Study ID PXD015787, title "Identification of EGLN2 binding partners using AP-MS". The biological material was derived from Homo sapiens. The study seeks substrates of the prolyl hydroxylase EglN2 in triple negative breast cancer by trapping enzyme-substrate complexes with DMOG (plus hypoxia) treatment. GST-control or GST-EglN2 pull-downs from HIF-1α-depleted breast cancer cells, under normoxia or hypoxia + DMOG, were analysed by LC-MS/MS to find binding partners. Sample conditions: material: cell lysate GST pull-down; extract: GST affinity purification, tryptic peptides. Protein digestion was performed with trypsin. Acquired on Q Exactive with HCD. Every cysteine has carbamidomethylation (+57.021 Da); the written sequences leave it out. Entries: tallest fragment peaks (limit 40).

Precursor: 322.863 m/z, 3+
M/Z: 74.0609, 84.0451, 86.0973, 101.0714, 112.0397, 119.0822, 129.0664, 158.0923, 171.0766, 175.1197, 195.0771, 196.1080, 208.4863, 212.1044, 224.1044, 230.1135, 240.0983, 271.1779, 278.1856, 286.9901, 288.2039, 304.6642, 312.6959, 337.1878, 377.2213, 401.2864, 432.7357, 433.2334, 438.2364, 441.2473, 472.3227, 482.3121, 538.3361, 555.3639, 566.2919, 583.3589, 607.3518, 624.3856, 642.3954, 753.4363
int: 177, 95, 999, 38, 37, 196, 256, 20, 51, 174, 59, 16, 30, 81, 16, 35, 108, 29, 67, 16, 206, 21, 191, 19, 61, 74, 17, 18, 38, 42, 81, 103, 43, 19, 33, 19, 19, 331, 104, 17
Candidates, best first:
  (-17.03)-QQGGVILLR (55%)
Peak assignments:
* 86.0973 = imm(L/I)
* 288.2039 = y2
* 175.1197 = y1
* 240.0983 = b2
* 84.0451 = a1
* 212.1044 = a2
* 401.2864 = y3
* 101.0714 = imm(Q)
* 112.0397 = b1
* 566.2919 = b6
* 271.1779 = y2-NH3
* 158.0923 = y1-NH3